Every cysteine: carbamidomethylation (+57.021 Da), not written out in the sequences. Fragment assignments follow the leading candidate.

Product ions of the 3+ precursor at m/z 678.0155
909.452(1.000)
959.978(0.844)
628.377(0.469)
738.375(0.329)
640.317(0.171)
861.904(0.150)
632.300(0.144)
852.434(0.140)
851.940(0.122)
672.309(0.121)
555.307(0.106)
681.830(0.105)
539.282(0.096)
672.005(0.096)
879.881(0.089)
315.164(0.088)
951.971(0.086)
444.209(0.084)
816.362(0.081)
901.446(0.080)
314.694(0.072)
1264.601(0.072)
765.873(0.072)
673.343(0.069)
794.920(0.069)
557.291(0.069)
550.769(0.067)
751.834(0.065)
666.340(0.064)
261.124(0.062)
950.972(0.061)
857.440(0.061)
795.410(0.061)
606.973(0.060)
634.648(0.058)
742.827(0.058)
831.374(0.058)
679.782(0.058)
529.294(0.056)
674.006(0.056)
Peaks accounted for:
y5++: 314.694
b5: 444.209
a6: 529.294
b6-H2O: 539.282
y9++: 550.769
b6: 557.291
y5: 628.377
y10++: 632.300
y17+++: 640.317
p-H2O+++: 672.005
y11++: 681.830
y12++: 738.375
y13++: 794.920
y15++: 851.940
y15++ iso1: 852.434
y7: 857.440
y16++: 909.452
y17-H2O++: 950.972
y17++: 959.978
First choice: ITN(+0.98)GGILVYNENDPEVKR
Match confidence: 95%
Other candidates: none in contention
Mods: deamidation on N3
Elemental formula: C88H142N24O31
Precursor mass error: -1.3 ppm
Explained intensity: 72%
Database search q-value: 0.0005
Observed mass: 2031.025 Da
Order not fixed by the main ion series: N10-E11, N12-D13, P14-R18

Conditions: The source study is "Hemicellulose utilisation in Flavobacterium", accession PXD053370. The sample originates from Flavobacterium sp. F52. The sample: material: whole cells; medium: minimal A medium with glucose. For digestion, trypsin was used. The peptides were measured on Orbitrap Fusion.